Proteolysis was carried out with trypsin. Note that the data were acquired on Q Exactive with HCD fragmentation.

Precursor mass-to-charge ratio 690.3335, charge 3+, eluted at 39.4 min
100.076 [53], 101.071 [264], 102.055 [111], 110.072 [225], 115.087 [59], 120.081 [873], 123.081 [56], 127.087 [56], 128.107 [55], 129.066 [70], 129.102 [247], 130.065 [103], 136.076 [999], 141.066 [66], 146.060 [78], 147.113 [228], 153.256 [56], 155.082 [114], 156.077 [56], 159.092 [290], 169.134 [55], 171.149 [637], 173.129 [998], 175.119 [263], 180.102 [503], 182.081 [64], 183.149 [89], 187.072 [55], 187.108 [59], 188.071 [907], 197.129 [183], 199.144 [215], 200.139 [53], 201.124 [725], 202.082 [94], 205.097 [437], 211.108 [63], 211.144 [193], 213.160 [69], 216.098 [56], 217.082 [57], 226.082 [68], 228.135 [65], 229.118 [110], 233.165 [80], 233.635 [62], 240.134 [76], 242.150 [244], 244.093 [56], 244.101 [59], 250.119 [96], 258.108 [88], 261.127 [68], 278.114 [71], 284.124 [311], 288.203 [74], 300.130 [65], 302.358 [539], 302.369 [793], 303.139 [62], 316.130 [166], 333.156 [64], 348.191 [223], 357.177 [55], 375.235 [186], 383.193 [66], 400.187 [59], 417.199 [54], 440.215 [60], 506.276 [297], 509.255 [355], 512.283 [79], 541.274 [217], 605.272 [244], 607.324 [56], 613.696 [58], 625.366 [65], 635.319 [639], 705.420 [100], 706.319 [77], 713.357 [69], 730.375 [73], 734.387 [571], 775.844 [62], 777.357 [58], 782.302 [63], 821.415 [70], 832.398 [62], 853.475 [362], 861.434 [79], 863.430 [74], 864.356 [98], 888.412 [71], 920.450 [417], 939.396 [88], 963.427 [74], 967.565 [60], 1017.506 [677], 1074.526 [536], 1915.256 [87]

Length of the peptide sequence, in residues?
19 residues long.

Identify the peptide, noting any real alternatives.
SLFANGQNYGPGEVEMSLR [very strong, 99%]

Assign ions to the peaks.
Y immonium = 136.076, a2+ = 173.129, F immonium = 120.081, b2+ = 201.124, y9+ = 1017.506, y5+ = 635.319, y6+ = 734.387, y10+ = 1074.526, y8+ = 920.450, y9++ = 509.255, int(PGE) = 284.124, y4+ = 506.276, Q immonium = 101.071, y1+ = 175.119, b3+ = 348.191, y3+ = 375.235, int(GP) = 155.082, E immonium = 102.055, int(EV) = 229.118, int(NY-CO) = 250.119, y7+ = 863.430, y2+ = 288.203, int(NY) = 278.114, int(PGEV) = 383.193, int(NGQ) = 300.130, int(FAN) = 333.156, int(EV-H2O) = 211.108, b8+ = 832.398, int(GP-CO) = 127.087, int(GE) = 187.072

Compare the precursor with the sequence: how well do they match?
The m/z should be 690.3301 in theory, so the error is +5.0 ppm.

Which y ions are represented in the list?
y1, y2, y3, y4, y5, y6, y7, y8, y9 and y10.